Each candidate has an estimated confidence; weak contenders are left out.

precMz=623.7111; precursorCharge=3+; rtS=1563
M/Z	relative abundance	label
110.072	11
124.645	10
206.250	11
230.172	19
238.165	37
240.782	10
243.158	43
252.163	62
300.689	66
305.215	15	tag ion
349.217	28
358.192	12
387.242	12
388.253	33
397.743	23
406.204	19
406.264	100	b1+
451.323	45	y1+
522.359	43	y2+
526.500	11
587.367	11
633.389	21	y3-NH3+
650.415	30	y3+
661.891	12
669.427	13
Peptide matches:
- [TMTpro]-TPPPPPQTVQAK[TMTpro] (confidence 0.90)
Chemical formula: C73[13C]14H143N17[15N]4O23
Monoisotopic mass: 1868.1017 Da
Share of listed intensity explained: 36%
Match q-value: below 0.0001
Taxon: Mus musculus

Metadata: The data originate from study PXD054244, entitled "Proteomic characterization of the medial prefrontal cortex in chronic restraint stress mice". Species: Mus musculus. Digestion protease: trypsin. The instrument in this experiment was Orbitrap Fusion Lumos.